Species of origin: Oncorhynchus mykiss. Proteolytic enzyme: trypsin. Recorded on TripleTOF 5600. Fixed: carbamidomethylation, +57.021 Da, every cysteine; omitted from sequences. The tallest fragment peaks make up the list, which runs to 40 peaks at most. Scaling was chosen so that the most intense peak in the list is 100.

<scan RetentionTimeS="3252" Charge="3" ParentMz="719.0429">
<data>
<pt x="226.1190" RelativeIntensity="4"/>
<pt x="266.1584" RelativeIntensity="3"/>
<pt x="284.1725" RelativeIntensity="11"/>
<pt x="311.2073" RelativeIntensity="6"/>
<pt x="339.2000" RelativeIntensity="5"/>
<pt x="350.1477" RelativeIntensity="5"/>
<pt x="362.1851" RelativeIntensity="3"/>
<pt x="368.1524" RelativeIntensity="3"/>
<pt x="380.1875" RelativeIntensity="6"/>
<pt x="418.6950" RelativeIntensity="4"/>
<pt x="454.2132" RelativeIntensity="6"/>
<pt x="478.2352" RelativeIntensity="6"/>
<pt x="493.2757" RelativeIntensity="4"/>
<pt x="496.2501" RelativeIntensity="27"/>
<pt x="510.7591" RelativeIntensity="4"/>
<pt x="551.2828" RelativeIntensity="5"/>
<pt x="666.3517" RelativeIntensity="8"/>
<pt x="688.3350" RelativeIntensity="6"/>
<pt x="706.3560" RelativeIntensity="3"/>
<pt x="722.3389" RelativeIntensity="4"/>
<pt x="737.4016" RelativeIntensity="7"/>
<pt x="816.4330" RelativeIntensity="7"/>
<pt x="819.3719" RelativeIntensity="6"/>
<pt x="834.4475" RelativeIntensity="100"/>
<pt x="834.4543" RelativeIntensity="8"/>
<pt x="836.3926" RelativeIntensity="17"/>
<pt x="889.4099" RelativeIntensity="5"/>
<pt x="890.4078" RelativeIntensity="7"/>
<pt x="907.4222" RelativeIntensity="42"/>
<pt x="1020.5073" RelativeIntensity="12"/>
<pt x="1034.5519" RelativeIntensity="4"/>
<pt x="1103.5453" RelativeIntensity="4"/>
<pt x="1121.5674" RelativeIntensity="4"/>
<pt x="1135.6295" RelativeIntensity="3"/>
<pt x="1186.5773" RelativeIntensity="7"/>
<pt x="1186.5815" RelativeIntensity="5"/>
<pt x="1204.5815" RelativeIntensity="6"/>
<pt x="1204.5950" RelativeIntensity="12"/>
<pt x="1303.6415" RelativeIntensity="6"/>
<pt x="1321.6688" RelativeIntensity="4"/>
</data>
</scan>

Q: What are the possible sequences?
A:
#1 ELHLDNNALTTVPAGLPDHK | 99%

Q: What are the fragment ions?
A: 284.1725 is y2; 496.2501 is y4; 666.3517 is y6; 737.4016 is y7; 834.4475 is y8; 1034.5519 is y10; 1135.6295 is y11; 380.1875 is b3; 493.2757 is b4; 722.3389 is b6; 836.3926 is b7; 418.6950 is b7^2; 907.4222 is b8; 454.2132 is b8^2; 1020.5073 is b9; 510.7591 is b9^2; 1121.5674 is b10; 1321.6688 is b12; 266.1584 is y2-18; 478.2352 is y4-18; 816.4330 is y8-18; 362.1851 is b3-18; 819.3719 is b7-17; 889.4099 is b8-18; 890.4078 is b8-17; 1103.5453 is b10-18; 1204.5950 is b11-18; 1303.6415 is b12-18; 226.1190 is internal-PAG; 339.2000 is internal-PAGL; 350.1477 is internal-PDH; 551.2828 is internal-PAGLPD

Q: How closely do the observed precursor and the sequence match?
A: The expected m/z is 719.0429, making the error 0.0 ppm.

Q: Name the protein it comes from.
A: Decorin (A0A8C7QYL3), residues 283 to 302 (shared; other genes: 2).